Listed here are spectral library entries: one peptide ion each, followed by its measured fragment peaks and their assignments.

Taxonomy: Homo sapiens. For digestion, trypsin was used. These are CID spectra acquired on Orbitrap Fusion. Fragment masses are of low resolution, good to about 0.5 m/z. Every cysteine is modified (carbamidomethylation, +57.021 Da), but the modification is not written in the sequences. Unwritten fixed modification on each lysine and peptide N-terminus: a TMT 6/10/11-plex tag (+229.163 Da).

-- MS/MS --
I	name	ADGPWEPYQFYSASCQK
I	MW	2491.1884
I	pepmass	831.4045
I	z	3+
376.3=25 = y1;
377.2=5 = y1 isotope;
389.1=12;
455.3=5;
487.3=5 = y2-NH3;
504.3=33 = y2;
505.3=8 = y2 isotope;
536.5=7;
610.5=6 = y8 2+;
637.5=8 = b9 2+;
664.4=24 = y3;
665.4=10 = y3 isotope;
674.6=5;
699.3=4;
701.7=4 = b10-H2O 2+;
711.1=100 = b10 2+;
734.4=5 = y4-NH3;
751.4=42 = y4;
752.4=11 = y4 isotope;
756.3=10 = b5;
757.3=4 = b5 isotope;
768.3=5;
769.5=4;
786.3=4;
792.3=19 = b11 2+;
792.9=28;
795.7=11;
804.3=15 = y11 2+;
805.0=22;
819.8=22;
822.4=14 = y5;
823.3=6 = y5 isotope;
836.4=6;
839.4=4;
862.3=22 = b13-H2O 2+;
863.0=38;
871.6=9 = b13 2+;
885.4=66 = b6;
886.4=33 = b6 isotope;
891.4=5 = y6-H2O;
906.5=6;
909.4=22 = y6;
910.4=10 = y6 isotope;
915.1=24 = b14 2+;
916.1=6;
940.6=4;
944.4=4;
986.2=13;
995.3=4;
1018.1=5;
1059.5=9;
1072.5=10 = y7;
1073.5=6 = y7 isotope;
1145.5=8 = b8;
1219.6=6 = y8;
1220.6=5 = y8 isotope;
1233.4=4;
1273.6=14 = b9;
1274.6=11 = b9 isotope;
1420.6=8 = b10;
1421.6=8 = b10 isotope;
1583.7=6 = b11;
1584.7=8;
1742.7=5
How sure: almost certain, 99%

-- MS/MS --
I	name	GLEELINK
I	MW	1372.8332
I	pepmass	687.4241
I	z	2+
230.1=32;
315.2=21;
343.2=83;
376.2=49 = y1;
377.2=9 = y1 isotope;
400.2=7 = b2;
414.3=17;
442.3=100;
475.3=19;
490.3=22 = y2;
517.3=7;
528.4=7;
529.3=21 = b3;
530.3=7 = b3 isotope;
556.3=62;
557.3=42;
574.4=54;
576.3=10;
586.3=9 = y3-NH3;
603.3=20 = y3;
610.0=7;
641.4=7;
651.4=9;
658.3=24 = b4;
662.5=6;
664.8=10;
666.0=9;
667.0=6;
669.4=39;
670.4=46;
672.5=9;
673.9=7;
675.4=25;
676.5=8;
678.6=42 = precursor-H2O 2+;
680.6=7;
681.4=23;
716.5=15 = y4;
733.5=6;
742.8=17;
743.4=8 = a5;
766.3=7;
771.4=26 = b5;
784.1=9;
788.5=7;
793.3=22;
810.7=8;
833.7=68;
834.5=24;
841.3=8;
842.8=24;
843.7=7;
845.5=14 = y5;
884.5=15 = b6;
974.5=9 = y6;
998.5=9 = b7;
999.6=7 = b7 isotope;
1016.6=9;
1144.6=12;
1201.7=6;
1216.7=20;
1217.6=6;
1218.7=29;
1219.6=22
How sure: almost certain, 99%